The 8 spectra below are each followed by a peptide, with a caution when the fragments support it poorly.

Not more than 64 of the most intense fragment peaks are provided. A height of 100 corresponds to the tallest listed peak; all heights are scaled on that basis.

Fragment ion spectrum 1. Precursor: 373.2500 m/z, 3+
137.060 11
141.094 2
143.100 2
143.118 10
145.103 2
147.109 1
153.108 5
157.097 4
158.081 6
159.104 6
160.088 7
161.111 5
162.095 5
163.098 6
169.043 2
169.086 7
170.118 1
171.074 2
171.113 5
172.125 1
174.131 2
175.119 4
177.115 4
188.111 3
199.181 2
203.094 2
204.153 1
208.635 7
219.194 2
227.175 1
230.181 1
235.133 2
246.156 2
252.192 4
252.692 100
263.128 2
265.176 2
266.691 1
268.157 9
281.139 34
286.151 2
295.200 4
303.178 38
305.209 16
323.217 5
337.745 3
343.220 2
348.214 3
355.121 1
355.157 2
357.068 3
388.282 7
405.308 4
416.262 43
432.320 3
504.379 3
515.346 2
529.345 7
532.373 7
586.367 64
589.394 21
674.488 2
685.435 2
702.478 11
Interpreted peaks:
175.119 → y1
246.156 → y2
303.178 → y3
416.262 → y4
208.635 → y4++
529.345 → y5
265.176 → y5++
586.367 → y6
685.435 → y7
343.220 → y7++
532.373 → b2
266.691 → b2++
589.394 → b3
295.200 → b3++
702.478 → b4
286.151 → y3-NH3
515.346 → b2-NH3
405.308 → a1
504.379 → a2
674.488 → a4
143.118 → int GL-CO
157.097 → int VG
171.113 → int GL
199.181 → int LI-CO
227.175 → int LI
Sequence: K(itraq8)VGLIGAR
Match confidence: fairly confident
Precursor mass error: -0.4 ppm

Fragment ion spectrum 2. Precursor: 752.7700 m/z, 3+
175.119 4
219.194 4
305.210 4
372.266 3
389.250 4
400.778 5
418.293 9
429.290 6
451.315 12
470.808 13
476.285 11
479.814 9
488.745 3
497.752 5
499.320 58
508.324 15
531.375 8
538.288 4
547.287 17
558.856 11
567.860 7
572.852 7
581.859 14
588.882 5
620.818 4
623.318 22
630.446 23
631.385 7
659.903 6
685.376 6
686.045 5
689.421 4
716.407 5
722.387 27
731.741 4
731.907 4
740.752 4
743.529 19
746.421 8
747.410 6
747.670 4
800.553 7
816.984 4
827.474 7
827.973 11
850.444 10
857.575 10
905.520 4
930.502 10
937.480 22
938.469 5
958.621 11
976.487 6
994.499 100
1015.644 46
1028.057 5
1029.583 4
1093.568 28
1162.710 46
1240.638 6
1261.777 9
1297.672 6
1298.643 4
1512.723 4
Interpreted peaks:
175.119 → y1
389.250 → y3
476.285 → y4
623.318 → y5
722.387 → y6
850.444 → y7
937.480 → y8
994.499 → y9
497.752 → y9++
1093.568 → y10
547.287 → y10++
1240.638 → y11
620.818 → y11++
1297.672 → y12
418.293 → b1
531.375 → b2
630.446 → b3
743.529 → b4
800.553 → b5
857.575 → b6
958.621 → b7
1015.644 → b8
1162.710 → b9
1261.777 → b10
930.502 → y9-CH4SO
976.487 → y9-H2O
488.745 → y9-H2O++
538.288 → y10-H2O++
746.421 → parent-H2O+++
305.210 → intact tag
Sequence: (itraq8)-ILVLGGTGFVGSQVM(ox)STLR at M+1
Match confidence: confident
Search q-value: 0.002

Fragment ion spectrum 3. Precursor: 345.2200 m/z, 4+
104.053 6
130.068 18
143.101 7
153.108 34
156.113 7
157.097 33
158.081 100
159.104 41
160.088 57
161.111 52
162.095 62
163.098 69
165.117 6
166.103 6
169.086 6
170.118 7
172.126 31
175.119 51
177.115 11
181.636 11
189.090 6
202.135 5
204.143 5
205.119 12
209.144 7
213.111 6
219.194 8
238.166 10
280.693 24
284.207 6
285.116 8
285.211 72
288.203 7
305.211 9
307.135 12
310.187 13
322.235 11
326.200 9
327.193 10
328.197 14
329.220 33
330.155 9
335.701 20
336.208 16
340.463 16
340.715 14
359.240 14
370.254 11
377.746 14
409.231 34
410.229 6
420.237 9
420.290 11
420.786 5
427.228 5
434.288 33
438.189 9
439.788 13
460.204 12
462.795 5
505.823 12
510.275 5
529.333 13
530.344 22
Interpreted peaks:
175.119 → y1
409.231 → y3
205.119 → y3++
510.275 → y4
280.693 → b2++
329.220 → b3++
377.746 → b4++
434.288 → b5++
340.463 → parent-H2O++++
340.715 → parent-NH3++++
305.211 → intact tag
Sequence: (itraq8)-RVPPLTPHR at M+1
Match confidence: fairly confident
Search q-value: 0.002

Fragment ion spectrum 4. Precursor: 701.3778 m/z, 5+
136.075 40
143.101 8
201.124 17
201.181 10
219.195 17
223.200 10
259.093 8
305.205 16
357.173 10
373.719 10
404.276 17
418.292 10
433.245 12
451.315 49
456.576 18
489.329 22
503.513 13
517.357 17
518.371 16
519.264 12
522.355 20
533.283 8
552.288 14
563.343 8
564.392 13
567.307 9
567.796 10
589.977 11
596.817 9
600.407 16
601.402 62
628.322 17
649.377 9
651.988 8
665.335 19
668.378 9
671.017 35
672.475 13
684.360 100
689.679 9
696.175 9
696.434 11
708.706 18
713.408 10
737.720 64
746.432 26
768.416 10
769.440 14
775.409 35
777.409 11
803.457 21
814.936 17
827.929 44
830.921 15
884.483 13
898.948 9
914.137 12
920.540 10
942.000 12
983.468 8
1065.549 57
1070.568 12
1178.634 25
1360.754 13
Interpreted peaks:
451.315 → y1
567.307 → y7++
684.360 → y9++
456.576 → y9+++
777.409 → y11++
827.929 → y12++
552.288 → y12+++
884.483 → y13++
589.977 → y13+++
942.000 → y14++
628.322 → y14+++
671.017 → y15+++
708.706 → y16+++
737.720 → y17+++
775.409 → y18+++
489.329 → b2
746.432 → b5
803.457 → b6
1065.549 → b8
1178.634 → b9
768.416 → y11-H2O++
1360.754 → b11-H2O
201.124 → int IS
357.173 → int IQD
Sequence: (itraq8)-AIEGAGFDIISIQDITSVPHN(deam)GC(cam)RPPK(itraq8) at M+1
Match confidence: leaning

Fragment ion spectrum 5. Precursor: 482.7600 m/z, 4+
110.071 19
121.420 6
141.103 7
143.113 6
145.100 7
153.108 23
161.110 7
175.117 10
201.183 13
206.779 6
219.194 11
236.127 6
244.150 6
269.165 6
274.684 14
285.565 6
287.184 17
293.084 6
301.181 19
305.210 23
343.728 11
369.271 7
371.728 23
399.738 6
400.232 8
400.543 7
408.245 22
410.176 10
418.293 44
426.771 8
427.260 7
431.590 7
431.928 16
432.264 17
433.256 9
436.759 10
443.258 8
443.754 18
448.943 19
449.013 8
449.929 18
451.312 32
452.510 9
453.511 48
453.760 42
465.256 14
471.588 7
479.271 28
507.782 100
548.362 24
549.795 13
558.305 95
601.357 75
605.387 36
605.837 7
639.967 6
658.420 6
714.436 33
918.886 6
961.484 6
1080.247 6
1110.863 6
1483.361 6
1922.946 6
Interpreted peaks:
451.312 → y1
548.362 → y2
274.684 → y2++
605.387 → y3
371.728 → y4++
400.232 → y5++
443.754 → y6++
479.271 → y7++
507.782 → y8++
558.305 → y9++
418.293 → b1
549.795 → y9-NH3++
605.837 → y10-H2O++
601.357 → b4-H3PO4
714.436 → b5-H3PO4
110.071 → immonium H
305.210 → intact tag
Sequence: (itraq8)-IGS(ph)GLTGASGHGPK(itraq8) at M+1
Match confidence: confident
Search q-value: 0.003

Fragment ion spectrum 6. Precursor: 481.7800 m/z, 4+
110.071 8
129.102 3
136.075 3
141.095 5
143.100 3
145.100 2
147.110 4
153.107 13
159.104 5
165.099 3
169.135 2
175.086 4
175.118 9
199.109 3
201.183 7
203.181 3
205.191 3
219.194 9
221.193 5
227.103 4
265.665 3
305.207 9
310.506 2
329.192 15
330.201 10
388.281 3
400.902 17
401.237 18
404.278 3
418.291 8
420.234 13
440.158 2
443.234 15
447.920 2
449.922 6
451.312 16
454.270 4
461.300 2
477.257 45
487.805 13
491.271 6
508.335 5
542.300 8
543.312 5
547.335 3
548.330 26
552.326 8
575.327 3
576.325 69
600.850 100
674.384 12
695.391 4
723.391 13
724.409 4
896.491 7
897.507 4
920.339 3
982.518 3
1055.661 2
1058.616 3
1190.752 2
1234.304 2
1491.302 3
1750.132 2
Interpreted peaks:
175.118 → y1
329.192 → y3
165.099 → y3++
443.234 → y4
542.300 → y5
487.805 → y6++
552.326 → y7++
600.850 → y8++
400.902 → y8+++
674.384 → y9++
449.922 → y9+++
420.234 → b1
477.257 → b2
576.325 → b3
723.391 → b4
543.312 → y7-H2O++
548.330 → a3
227.103 → int PE
401.237 → y8+++ 13C
Sequence: (itraq8)-DGVFPEK(itraq8)VNPGR at M+1
Match confidence: confident
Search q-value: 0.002

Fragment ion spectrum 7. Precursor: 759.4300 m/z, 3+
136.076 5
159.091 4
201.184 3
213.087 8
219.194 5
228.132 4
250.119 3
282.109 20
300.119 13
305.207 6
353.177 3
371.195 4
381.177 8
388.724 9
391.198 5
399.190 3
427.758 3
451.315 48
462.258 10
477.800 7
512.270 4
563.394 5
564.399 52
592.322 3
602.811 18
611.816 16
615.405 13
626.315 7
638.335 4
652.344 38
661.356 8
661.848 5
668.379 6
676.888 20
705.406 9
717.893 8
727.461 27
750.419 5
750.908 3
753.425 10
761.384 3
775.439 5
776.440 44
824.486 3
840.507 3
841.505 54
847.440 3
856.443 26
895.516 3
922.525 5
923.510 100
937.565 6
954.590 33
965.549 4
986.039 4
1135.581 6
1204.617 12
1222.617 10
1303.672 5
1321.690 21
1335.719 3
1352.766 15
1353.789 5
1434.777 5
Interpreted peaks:
451.315 → y1
564.399 → y2
727.461 → y3
841.505 → y4
954.590 → y5
477.800 → y5++
1352.766 → y9
676.888 → y9++
750.419 → y10++
592.322 → b3
705.406 → b4
776.440 → b5
923.510 → b6
1135.581 → b8
1222.617 → b9
1321.690 → b10
1434.777 → b11
824.486 → y4-NH3
937.565 → y5-NH3
668.379 → y9-NH3++
1204.617 → b9-H2O
1303.672 → b10-H2O
895.516 → a6
753.425 → parent-NH3+++
213.087 → int PD
228.132 → int IN
282.109 → int PDS-H2O
300.119 → int PDS
391.198 → int INY
512.270 → int PDSVI
626.315 → int PDSVIN
136.076 → immonium Y
Sequence: (itraq8)-ADTLAFPDSVINYLK(itraq8) at M+1
Match confidence: confident
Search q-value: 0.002

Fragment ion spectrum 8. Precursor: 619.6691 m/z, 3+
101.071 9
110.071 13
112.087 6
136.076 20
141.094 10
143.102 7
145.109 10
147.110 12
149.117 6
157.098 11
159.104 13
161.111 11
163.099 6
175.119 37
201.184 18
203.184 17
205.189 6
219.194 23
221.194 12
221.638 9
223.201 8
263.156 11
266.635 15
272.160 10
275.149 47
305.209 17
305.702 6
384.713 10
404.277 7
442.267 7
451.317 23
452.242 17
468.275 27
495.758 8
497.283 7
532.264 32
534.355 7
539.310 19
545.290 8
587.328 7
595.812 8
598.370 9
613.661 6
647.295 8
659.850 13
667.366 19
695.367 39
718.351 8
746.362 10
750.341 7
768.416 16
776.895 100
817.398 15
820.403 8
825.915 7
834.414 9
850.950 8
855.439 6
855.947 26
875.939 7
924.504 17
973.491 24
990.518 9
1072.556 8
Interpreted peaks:
175.119 → y1
275.149 → y3++
834.414 → y6
990.518 → y8
495.758 → y8++
545.290 → y9++
595.812 → y10++
659.850 → y11++
695.367 → y12++
468.275 → b1
539.310 → b2
667.366 → b3
768.416 → b4
924.504 → b6
532.264 → y3-NH3
266.635 → y3-NH3++
647.295 → y4-NH3
746.362 → y5-NH3
817.398 → y6-NH3
973.491 → y8-NH3
1072.556 → y9-NH3
613.661 → parent-H2O+++
157.098 → int VG
101.071 → immonium Q
112.087 → immonium R-NH3
136.076 → immonium Y
305.209 → intact tag
Sequence: (itraq8)-YAQTVGVAVDW(diox)RR
Match confidence: fairly confident
Precursor mass error: +0.4 ppm
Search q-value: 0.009

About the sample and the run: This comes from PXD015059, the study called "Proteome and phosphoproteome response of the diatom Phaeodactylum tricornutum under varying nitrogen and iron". Taxon: Phaeodactylum tricornutum. For digestion, trypsin was used. Recorded on LTQ Orbitrap Velos.